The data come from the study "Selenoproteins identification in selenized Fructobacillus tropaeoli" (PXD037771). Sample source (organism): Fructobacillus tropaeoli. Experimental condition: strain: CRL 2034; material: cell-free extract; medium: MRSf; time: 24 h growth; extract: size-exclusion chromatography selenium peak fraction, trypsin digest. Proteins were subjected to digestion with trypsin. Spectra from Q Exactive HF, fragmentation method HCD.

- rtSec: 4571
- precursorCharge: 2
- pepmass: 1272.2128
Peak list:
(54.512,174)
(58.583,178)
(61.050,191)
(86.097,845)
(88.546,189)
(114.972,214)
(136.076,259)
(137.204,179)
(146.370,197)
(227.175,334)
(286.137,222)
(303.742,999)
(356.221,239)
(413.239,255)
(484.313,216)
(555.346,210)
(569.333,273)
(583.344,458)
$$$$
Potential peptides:
1. LLEGVAVGALFPTYQAVILENTPK: possible
Neutral mass: 2542.411 Da
Peak assignments: 86.097 = imm(L/I), 136.076 = imm(Y), 227.175 = b2, 356.221 = b3, 413.239 = b4, 555.346 = a6, 583.344 = b6